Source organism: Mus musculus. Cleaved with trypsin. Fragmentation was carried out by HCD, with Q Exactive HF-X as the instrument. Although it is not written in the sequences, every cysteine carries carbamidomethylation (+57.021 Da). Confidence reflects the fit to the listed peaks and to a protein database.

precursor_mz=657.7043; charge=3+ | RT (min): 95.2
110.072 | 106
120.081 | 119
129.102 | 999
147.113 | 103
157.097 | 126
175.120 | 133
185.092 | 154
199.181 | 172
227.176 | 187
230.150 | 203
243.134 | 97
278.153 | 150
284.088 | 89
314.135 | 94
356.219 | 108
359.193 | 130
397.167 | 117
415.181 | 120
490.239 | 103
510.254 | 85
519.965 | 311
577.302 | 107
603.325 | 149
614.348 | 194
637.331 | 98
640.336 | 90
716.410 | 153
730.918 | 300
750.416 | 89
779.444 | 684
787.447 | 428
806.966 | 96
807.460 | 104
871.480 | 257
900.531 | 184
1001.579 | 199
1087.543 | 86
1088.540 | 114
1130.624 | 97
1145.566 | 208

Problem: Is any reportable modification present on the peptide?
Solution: No.

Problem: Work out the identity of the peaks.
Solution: {"y_1-18": 129.102, "y_1": 147.113, "b_2": 230.150, "y_2": 278.153, "internal-EIL": 356.219, "b_3": 359.193, "y_5": 577.302, "y_11^2": 637.331, "y_13^2": 750.416, "y_14^2": 806.966, "y_14^2+i": 807.460, "y_15^2": 871.480, "y_9": 1088.540, "y_10": 1145.566}

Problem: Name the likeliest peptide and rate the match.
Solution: TKEILLKGPDWILGEMK 99%
Likely co-fragmented peptide: SPETIALIWER (2+, m/z 657.86): y_1 175.120, b_2 185.092, b_3 314.135, b_4 415.181, y_3 490.239, y_4 603.325, y_5 716.410, y_6 787.447, y_7 900.531, y_8 1001.579, y_9 1130.624